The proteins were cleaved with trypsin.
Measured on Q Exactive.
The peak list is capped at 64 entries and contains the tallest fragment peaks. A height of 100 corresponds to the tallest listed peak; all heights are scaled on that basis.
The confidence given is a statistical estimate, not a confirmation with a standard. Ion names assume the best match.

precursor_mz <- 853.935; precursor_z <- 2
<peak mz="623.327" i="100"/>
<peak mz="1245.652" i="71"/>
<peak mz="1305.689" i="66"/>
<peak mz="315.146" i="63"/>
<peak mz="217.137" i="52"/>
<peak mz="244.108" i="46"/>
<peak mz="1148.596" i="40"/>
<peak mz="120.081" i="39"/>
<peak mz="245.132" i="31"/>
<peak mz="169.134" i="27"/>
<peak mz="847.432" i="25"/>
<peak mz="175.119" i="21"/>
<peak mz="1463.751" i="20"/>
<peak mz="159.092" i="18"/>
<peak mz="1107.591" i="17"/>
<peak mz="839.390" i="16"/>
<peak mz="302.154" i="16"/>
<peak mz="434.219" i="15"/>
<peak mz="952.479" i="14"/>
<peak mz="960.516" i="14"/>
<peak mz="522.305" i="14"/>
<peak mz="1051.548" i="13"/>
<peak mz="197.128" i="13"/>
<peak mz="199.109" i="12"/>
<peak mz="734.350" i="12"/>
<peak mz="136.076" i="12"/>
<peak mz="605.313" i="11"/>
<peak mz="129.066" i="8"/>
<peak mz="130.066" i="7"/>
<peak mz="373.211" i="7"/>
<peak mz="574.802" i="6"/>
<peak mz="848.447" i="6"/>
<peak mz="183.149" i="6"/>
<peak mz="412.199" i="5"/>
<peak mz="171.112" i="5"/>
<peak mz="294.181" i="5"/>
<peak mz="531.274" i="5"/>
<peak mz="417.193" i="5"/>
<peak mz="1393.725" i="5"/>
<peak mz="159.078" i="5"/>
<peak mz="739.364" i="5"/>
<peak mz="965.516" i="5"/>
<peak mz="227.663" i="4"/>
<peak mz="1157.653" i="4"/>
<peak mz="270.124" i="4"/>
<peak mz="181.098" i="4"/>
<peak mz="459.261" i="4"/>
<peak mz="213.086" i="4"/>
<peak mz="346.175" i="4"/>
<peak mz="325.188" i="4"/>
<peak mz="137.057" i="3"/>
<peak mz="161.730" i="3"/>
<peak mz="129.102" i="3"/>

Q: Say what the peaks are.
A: 175.119 is y1 +R, 522.305 is y4 +TFV, 839.390 is y7 +SDD, 952.479 is y8 +I, 1051.548 is y9 +V, 1148.596 is y10 +P, 574.802 is y10 2+, 1245.652 is y11 +P, 623.327 is y11 2+, 1463.751 is y13 +AF, 244.108 is b2 +WG, 315.146 is b3 +A, 734.350 is y6-H2O, 129.066 is int. GA, 169.134 is int. PV-CO, 197.128 is int. PV, 294.181 is int. PPV, 120.081 is imm F, 159.092 is imm W

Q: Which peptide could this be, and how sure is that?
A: WGAFPPVISDDTFVR - fairly high, 90%

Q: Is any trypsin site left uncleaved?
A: Zero.

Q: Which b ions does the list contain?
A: b2 and b3.